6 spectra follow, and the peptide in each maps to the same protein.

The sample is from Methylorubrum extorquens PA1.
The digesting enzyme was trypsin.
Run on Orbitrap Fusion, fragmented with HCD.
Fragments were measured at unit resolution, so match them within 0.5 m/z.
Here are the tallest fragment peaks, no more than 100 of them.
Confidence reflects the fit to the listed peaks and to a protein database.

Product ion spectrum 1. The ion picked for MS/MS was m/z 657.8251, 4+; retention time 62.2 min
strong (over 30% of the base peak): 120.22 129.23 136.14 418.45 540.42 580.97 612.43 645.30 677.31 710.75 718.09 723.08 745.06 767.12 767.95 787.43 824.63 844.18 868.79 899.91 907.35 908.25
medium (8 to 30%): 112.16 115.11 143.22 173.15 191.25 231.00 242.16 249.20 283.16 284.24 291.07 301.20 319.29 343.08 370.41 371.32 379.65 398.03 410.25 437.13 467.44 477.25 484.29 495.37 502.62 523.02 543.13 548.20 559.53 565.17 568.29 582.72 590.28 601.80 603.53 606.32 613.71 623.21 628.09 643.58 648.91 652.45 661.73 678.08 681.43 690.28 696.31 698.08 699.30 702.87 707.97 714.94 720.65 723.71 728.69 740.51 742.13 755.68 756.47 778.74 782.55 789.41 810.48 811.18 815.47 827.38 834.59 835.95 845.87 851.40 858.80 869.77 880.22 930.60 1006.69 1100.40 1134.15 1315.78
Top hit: EAEGNVTLKIEEAADKDSFYVSGR 99%
Matched peaks:
319.29,y3
418.45,y4
815.47,y7
930.60,y8
1315.78,y12
723.08,y13++
787.43,y14++
844.18,y15++
908.25,y16++
677.31,y18+++
767.12,y21+++
907.35,b17++
173.15,a2
120.22,immonium F
136.14,immonium Y

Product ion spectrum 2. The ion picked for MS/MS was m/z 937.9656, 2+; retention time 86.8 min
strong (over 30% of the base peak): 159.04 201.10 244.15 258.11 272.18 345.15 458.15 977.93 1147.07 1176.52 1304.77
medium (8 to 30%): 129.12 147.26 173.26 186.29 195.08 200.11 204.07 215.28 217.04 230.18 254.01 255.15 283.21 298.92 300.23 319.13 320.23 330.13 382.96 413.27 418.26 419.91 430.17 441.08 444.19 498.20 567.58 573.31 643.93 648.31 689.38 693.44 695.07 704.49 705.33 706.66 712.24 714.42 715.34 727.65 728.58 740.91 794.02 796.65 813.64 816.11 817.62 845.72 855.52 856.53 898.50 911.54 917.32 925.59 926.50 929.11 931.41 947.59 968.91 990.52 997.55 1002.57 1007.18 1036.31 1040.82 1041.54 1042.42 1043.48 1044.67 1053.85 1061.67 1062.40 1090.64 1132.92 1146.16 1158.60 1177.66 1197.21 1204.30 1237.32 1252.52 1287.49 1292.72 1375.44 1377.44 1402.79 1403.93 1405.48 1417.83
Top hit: SLAWIQDDELMEVTPK 99%
Matched peaks:
147.26,y1
345.15,y3
444.19,y4
573.31,y5
704.49,y6
817.62,y7
1061.67,y9
1176.52,y10
1304.77,y11
1417.83,y12
201.10,b2
272.18,b3
458.15,b4
129.12,y1-H2O
1041.54,b9-NH3
173.26,a2
430.17,a4
244.15,y2 or a3
929.11,prec-H2O++
159.04,immonium W
1042.42,b9-NH3 iso1
1177.66,y10 iso1

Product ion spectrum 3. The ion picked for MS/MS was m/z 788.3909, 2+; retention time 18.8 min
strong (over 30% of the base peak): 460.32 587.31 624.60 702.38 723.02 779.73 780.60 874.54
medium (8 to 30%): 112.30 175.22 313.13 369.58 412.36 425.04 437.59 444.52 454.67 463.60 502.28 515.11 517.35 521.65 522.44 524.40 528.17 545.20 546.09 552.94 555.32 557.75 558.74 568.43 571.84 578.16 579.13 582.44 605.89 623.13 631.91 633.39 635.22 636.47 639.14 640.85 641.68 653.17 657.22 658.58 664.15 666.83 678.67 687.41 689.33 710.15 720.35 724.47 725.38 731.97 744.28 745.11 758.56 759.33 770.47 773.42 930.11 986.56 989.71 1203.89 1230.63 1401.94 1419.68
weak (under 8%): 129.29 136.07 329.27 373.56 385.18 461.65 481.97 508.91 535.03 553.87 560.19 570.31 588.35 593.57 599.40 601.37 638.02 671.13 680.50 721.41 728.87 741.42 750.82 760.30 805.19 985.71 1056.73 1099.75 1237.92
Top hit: KAEMIEMRPSGGNR 99%
Matched peaks:
175.22,y1
587.31,y6
874.54,y8
502.28,y9++
624.60,y11++
724.47,y13++
460.32,b4
702.38,b6
989.71,b8
1230.63,b11
385.18,y4-H2O
570.31,y6-NH3
986.56,y9-NH3
1099.75,y10-NH3
555.32,b5-H2O
779.73,prec-H2O++
588.35,y6 iso1

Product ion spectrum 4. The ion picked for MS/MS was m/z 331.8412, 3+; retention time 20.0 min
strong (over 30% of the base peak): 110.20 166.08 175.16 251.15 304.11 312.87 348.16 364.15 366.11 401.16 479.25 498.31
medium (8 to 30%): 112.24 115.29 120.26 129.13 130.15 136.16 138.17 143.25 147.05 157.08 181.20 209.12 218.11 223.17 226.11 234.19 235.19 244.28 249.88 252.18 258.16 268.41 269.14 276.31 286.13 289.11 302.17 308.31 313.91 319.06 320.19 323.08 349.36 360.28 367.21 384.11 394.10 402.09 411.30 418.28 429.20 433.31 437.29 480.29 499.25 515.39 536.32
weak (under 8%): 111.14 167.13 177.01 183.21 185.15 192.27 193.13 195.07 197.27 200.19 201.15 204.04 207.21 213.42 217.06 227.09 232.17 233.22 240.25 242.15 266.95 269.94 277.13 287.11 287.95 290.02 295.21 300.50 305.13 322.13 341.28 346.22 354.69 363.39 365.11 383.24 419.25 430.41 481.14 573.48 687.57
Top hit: IHLDPNER 95%
Matched peaks:
175.16,y1
304.11,y2
418.28,y3
258.16,y4++
251.15,b2
364.15,b3
479.25,b4
157.08,y1-H2O
286.13,y2-H2O
223.17,a2
401.16,b7-H2O++ or y3-NH3
110.20,immonium H
365.11,b3 iso1
419.25,y3 iso1

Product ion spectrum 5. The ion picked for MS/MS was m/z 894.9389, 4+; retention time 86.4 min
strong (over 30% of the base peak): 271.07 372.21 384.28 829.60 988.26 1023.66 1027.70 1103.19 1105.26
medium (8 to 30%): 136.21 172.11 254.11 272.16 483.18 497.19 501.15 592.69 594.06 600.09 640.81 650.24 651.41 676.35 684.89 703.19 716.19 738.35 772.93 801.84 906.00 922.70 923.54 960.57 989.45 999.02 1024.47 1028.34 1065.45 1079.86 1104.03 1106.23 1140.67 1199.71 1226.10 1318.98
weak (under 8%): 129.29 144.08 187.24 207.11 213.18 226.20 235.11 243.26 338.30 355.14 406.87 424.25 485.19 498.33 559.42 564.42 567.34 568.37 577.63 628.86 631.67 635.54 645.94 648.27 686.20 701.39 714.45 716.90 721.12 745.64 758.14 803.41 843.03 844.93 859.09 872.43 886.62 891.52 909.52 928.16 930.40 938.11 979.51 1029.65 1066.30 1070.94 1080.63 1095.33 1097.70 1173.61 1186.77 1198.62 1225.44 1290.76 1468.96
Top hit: NGVLISNDKGEAVAYAMWNLEDRGPMMIEPGAK 99%
Matched peaks:
372.21,y4
501.15,y5
1186.77,y11
594.06,y11++
716.19,y13++
829.60,y15++
922.70,y16++
988.26,y17++
1023.66,y18++
1105.26,y19++
1140.67,y20++
1318.98,y24++
1027.70,y28+++
1103.19,y30+++
172.11,b2
271.07,b3
384.28,b4
497.19,b5
564.42,b11++
1198.62,b12
600.09,b12++
684.89,b14++
801.84,b16++
483.18,y5-H2O
254.11,b3-NH3
567.34,b6-NH3
144.08,a2
243.26,a3
960.57,b18++ or y26+++
136.21,immonium Y

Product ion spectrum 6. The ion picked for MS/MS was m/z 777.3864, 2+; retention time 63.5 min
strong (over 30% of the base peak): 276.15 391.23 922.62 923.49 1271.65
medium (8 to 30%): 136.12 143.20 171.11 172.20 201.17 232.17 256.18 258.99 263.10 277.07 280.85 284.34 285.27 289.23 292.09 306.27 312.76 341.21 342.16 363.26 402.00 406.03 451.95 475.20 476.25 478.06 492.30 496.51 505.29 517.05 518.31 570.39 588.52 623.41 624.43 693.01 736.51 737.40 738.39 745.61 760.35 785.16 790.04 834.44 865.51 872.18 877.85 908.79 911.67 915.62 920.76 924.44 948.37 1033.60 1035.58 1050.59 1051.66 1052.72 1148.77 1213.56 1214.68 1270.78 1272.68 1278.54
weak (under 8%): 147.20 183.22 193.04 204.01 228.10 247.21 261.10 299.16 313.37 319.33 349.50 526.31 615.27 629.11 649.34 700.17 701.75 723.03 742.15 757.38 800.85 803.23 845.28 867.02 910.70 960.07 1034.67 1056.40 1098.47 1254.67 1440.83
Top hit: GLIGYQGELMTDTR 99%
Matched peaks:
276.15,y2
391.23,y3
492.30,y4
623.41,y5
736.51,y6
865.51,y7
922.62,y8
1050.59,y9
1213.56,y10
1270.78,y11
171.11,b2
284.34,b3
341.21,b4
1033.60,y9-NH3
615.27,b6-NH3
143.20,a2
313.37,a4
136.12,immonium Y
624.43,y5 iso1
923.49,y8 iso1
1051.66,y9 iso1
1214.68,y10 iso1

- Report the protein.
  Large ribosomal subunit assembly factor BipA (typA, A0A1S1P7R4).

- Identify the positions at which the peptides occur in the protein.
  EAEGNVTLKIEEAADKDSFYVSGR (337-360), KAEMIEMRPSGGNR (423-436), GLIGYQGELMTDTR (447-460), NGVLISNDKGEAVAYAMWNLEDRGPMMIEPGAK (484-516), SLAWIQDDELMEVTPK (567-582), IHLDPNER (589-596).

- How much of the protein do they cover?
  That is 109 of 608 residues, so 18%.